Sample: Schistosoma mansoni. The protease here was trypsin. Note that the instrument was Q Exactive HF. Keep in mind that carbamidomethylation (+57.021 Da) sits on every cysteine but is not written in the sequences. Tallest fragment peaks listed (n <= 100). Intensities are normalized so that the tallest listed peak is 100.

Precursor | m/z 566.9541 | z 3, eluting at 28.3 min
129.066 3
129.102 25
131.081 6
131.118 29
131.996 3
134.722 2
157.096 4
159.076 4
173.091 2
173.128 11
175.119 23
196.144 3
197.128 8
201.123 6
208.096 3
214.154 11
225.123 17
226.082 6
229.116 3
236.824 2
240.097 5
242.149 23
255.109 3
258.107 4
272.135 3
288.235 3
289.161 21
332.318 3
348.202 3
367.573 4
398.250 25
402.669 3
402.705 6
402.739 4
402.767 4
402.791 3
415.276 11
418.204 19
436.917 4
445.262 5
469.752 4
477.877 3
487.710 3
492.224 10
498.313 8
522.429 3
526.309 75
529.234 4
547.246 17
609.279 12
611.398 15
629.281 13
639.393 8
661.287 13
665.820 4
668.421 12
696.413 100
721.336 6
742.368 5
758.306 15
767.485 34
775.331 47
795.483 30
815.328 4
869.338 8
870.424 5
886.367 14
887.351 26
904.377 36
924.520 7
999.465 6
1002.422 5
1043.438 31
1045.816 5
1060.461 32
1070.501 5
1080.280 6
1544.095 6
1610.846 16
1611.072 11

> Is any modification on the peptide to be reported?
No, none.

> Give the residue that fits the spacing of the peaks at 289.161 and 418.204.
The gap is 129.043, which matches glutamate (E), residue mass 129.043.

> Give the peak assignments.
129.102	internal GV-28
157.096	internal GV
175.119	y1
214.154	internal LQ-28
229.116	internal VE
242.149	internal LQ
272.135	y2-17
289.161	y2
398.250	b3
418.204	y3
498.313	a4
526.309	b4
529.234	y4-18
547.246	y4
611.398	a5
639.393	b5
661.287	y5
668.421	a6
696.413	b6
758.306	y6-17
767.485	a7
775.331	y6
795.483	b7
886.367	y7-18
887.351	y7-17
904.377	y7
924.520	b8
1043.438	y9-17
1060.461	y9

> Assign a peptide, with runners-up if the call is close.
RLQQIGVENNEENR (prob. 99%)
Looks chimeric with: ISAENDAEQLHNACK (3+, m/z 567.26): b2 201.123, y4 492.224, y5 629.281, y6 742.368, y7 870.424, y8 999.465, y9 1070.501